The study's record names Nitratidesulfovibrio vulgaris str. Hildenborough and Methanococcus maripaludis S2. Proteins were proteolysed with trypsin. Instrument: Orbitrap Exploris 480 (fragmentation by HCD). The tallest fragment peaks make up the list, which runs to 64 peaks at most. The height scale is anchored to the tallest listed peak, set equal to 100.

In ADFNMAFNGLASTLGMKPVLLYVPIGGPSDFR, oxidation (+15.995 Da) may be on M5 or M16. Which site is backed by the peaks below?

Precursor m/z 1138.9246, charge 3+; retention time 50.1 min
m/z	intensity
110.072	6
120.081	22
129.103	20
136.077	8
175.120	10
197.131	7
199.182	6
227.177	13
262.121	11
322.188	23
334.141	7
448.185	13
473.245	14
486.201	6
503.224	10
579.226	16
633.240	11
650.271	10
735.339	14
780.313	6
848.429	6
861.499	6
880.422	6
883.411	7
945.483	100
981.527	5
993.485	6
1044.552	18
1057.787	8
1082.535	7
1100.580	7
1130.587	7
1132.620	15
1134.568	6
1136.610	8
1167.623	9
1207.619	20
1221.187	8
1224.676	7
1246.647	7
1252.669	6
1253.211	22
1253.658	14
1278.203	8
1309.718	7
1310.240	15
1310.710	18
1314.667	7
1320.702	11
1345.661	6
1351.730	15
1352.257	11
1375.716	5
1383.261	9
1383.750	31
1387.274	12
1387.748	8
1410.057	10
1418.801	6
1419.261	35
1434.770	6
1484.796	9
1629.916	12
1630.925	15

Looking at b5 at 579.226, b6 at 650.271 and y22^2 at 1167.623, the match is with M16, not with M5. Site = M16; peptide = ADFNMAFNGLASTLGM(ox)KPVLLYVPIGGPSDFR.

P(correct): 99%
Identified fragments: 120.081 (imm F), 136.077 (imm Y), 175.120 (y1), 197.131 (int(PV)), 199.182 (int(LL-CO)), 227.177 (int(LL)), 262.121 (int(FN)), 322.188 (y2), 334.141 (b3), 448.185 (b4), 473.245 (y9^2), 579.226 (b5), 633.240 (b6-NH3), 650.271 (b6), 735.339 (y7), 780.313 (b7-NH3), 848.429 (y8), 945.483 (y9), 981.527 (y18^2), 1044.552 (y10), 1167.623 (y22^2), 1207.619 (y11), 1309.718 (y25^2), 1320.702 (y12), 1383.261 (y26^2), 1629.916 (y15), 1630.925 (y15 M+1)